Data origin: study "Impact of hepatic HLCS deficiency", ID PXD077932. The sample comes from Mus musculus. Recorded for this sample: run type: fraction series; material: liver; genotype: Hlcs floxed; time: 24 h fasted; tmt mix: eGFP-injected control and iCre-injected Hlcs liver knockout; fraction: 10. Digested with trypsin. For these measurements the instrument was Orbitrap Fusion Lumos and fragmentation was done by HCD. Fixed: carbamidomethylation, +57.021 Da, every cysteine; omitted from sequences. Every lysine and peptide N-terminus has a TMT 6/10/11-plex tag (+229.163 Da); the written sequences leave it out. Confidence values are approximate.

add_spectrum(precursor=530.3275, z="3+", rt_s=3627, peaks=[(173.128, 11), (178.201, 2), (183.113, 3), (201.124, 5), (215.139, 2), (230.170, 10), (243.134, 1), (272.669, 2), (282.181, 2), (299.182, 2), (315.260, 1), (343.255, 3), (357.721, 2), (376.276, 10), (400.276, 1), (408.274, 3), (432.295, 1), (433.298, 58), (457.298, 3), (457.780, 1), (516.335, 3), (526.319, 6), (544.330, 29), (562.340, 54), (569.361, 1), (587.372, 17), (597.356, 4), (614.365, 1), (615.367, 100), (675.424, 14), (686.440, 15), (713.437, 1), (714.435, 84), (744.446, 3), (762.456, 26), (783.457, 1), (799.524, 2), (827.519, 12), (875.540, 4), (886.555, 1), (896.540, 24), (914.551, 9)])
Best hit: LGGSAVISLEGK
Confidence: almost certain, 99%
Molecular formula: C65[13C]8H127N15[15N]2O21 | Calculated mass: 1587.9602 Da | Precursor error: +0.3 ppm | Cleavages seen: 11 of 11 | From protein: Cofilin-1 (Cfl1, P18760) | Taxon: Mus musculus | Precursor neutral mass: 1587.961 Da
Peak identities: 173.128 is internal IS-CO; 183.113 is internal IS-H2O; 201.124 is internal IS; 215.139 is internal LE-CO; 230.170 is intact tag; 243.134 is internal LE; 272.669 is y3-H2O^2+; 315.260 is a1; 343.255 is b1; 376.276 is y1; 400.276 is b2; 433.298 is y2; 457.298 is b3; 516.335 is a4; 526.319 is b4-H2O; 544.330 is b4; 562.340 is y3; 587.372 is a5; 597.356 is b5-H2O; 615.367 is b5; 675.424 is y4; 686.440 is a6; 714.435 is b6; 744.446 is y5-H2O; 762.456 is y5; 799.524 is a7; 827.519 is b7; 875.540 is y6; 886.555 is a8; 896.540 is b8-H2O; 914.551 is b8